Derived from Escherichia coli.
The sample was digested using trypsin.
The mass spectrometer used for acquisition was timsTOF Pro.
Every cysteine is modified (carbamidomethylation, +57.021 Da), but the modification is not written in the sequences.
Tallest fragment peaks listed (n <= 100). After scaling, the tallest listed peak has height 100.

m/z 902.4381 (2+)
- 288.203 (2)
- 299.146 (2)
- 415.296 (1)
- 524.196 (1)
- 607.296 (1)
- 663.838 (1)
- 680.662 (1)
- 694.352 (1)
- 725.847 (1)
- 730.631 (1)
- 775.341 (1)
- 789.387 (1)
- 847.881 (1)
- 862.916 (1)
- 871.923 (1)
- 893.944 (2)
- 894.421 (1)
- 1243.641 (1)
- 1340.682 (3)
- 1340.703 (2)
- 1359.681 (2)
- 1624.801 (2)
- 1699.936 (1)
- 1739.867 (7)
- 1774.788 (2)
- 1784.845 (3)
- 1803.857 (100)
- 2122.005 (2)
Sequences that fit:
  TM(ox)NTPHGDAITVFDLR: about even, 60%
Ions assigned: 288.203 y2, 1243.641 y11, 1340.703 y12